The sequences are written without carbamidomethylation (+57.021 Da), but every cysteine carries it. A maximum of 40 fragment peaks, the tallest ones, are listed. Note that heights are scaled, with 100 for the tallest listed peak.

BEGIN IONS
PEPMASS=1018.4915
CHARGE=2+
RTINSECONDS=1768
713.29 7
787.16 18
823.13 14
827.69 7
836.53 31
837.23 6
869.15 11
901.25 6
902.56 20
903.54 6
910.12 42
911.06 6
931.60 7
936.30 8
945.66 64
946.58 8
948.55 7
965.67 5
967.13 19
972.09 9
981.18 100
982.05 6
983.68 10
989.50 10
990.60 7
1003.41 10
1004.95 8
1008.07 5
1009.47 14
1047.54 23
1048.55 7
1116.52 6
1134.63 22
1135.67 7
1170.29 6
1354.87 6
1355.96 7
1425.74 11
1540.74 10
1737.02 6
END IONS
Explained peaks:
mz,ion
902.56,y9
989.50,y10 +S
1540.74,y14
1737.02,y16 +PV
869.15,y16(2+)
948.55,b9
1047.54,b10 +V
1134.63,b11 +S
1425.74,b14 +PGH
787.16,b15(2+) +F
836.53,b16(2+) +V
910.12,b17(2+) +F
945.66,b18(2+) +A
931.60,b9-NH3
1116.52,b11-H2O
972.09,b19-H2O(2+)
981.18,b19(2+) or y19-H2O(2+)
1009.47,p-H2O(2+)
903.54,y9 iso1
990.60,y10 iso1
1048.55,b10 iso1
1135.67,b11 iso1
First choice: GGGQPVWHEVSPGHFVFAAG - 0.99
Matched intensity: 75%; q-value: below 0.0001; Protein match: ABC transporter ATP-binding protein (B2M23_02590, A0AAC9W233); Precursor neutral mass: 2034.968 Da; Stretches of unproven order: G1-Q4, P5-V6, W7-E9, P12-H14, A19-G20

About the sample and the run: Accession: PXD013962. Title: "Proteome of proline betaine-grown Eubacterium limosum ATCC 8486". Sample from Eubacterium limosum. The study asks which enzymes let the human gut acetogen Eubacterium limosum demethylate proline betaine to N-methyl proline. Cells grown on defined medium with proline betaine were profiled by proteomics, and the proteomes were compared with lactate-grown cells to find the proline betaine:tetrahydrofolate methyltransferase system. The sample: strain: ATCC 8486; material: cells; medium: defined medium with 50 mM proline betaine; treatment: growth substrate proline betaine. For digestion, trypsin was used. For these measurements the instrument was Orbitrap Fusion. Low-resolution MS/MS; allow 0.5 m/z on fragment masses.